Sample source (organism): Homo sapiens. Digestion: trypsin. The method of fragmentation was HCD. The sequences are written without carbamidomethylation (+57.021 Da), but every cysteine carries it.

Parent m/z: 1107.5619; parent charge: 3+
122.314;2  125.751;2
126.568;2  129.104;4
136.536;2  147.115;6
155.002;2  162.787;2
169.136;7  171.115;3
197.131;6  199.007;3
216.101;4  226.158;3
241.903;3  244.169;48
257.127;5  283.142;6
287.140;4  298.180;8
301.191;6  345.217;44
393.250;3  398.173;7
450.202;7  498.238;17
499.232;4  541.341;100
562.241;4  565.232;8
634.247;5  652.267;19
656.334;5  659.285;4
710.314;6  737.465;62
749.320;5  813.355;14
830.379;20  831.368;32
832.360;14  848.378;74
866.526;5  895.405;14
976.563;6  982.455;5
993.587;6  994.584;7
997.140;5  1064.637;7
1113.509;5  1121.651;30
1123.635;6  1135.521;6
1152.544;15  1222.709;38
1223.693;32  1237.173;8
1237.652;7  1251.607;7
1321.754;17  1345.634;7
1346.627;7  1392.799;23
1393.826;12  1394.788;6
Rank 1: ATNYDSPVPGQSQPN[Deamidated]GQSVAVTGAQQPVPVTPK
Match probability: 70%
Not ruled out: ATNYDSPVPGQSQPNGQ[Deamidated]SVAVTGAQQPVPVTPK (15%); other (15%)
Taxon: Homo sapiens | Precursor neutral mass: 3319.664 Da
Matched peaks (top candidate): 147.115: y1, 244.169: y2, 345.217: y3, 541.341: y5, 737.465: y7, 993.587: y9, 1121.651: y11, 1321.754: y13, 1392.799: y14, 287.140: b3, 450.202: b4, 565.232: b5, 652.267: b6, 749.320: b7, 848.378: b8, 1345.634: b13, 129.104: y1-H2O, 226.158: y2-H2O, 976.563: y9-NH3, 634.247: b6-H2O, 830.379: b8-H2O, 831.368: b8-NH3, 1113.509: b11-NH3, 169.136: internal PV-CO, 171.115: internal VA, 197.131: internal PV, 216.101: internal TN, 257.127: internal QQ, 283.142: internal PGQ, 298.180: internal PVT, 398.173: internal QPN[Deamidated]G, 498.238: internal PGQSQ, 994.584: y9 iso1, 1346.627: b13 iso1